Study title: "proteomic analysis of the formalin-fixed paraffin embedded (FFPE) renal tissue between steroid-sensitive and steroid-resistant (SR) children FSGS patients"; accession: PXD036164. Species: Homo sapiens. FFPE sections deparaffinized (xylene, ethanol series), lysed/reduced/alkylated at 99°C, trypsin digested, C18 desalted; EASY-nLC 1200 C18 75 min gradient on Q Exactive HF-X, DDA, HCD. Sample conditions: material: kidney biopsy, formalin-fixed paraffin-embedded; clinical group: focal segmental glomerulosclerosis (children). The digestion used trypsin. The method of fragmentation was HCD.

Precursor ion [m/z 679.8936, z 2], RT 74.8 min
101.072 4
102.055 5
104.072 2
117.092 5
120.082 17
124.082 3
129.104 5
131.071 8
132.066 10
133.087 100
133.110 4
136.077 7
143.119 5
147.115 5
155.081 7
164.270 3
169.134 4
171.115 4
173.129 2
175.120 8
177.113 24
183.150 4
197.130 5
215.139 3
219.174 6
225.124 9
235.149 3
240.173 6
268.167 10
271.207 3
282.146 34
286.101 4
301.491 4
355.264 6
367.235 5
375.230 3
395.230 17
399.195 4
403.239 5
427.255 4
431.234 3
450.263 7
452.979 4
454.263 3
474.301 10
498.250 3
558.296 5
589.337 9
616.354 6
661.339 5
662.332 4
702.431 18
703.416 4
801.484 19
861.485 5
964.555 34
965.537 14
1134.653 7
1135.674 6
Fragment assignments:
mz,ion
175.120,y1
474.301,y4
589.337,y5
801.484,y7
964.555,y8
1134.653,y10
616.354,y11²⁺
225.124,b2
282.146,b3
395.230,b4
558.296,b5
197.130,a2
367.235,a4
268.167,int. PGL
136.077,imm Y
Proposed sequence: (fo)-VPGLYVIDSIVR, high, 90%
PTMs: formylation on the N-terminus
Precursor error: +8.9 ppm
Explained intensity: 35%
Bond coverage: 8 of 11